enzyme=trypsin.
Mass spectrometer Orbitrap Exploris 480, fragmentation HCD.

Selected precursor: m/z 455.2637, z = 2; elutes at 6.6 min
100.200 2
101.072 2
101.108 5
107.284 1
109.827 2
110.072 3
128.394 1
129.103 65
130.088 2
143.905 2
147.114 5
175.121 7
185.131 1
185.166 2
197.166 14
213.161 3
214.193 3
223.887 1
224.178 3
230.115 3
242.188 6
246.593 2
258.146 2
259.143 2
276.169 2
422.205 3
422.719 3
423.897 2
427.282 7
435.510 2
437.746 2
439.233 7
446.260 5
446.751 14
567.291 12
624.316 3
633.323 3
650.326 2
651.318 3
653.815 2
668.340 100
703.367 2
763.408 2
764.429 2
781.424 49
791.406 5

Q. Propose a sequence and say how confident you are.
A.
1. KITQYTR (confident)

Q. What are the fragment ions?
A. 101.072 is imm(Q), 101.108 is a1, 175.121 is y1, 214.193 is a2, 224.178 is b2-H2O, 230.115 is internal TQ, 242.188 is b2, 259.143 is y2-NH3, 276.169 is y2, 422.205 is y3-NH3, 439.233 is y3, 446.260 is precursor-H2O²⁺, 446.751 is precursor-NH3²⁺, 567.291 is y4, 650.326 is y5-H2O, 651.318 is y5-NH3, 668.340 is y5, 763.408 is y6-H2O, 781.424 is y6

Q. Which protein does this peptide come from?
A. Protein translocase subunit SecY (secY, A0A6N7ILY4, Desulfofundulus thermobenzoicus), residues 108 to 114 (shared; other genes: 1).

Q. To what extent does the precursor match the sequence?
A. Calculated m/z: 455.2613; error: +5.4 ppm.

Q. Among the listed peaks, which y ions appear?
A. y1, y2, y3, y4, y5 and y6.

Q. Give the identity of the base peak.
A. m/z 668.340 = y5; the last 5 residues (TQYTR), charge 1+.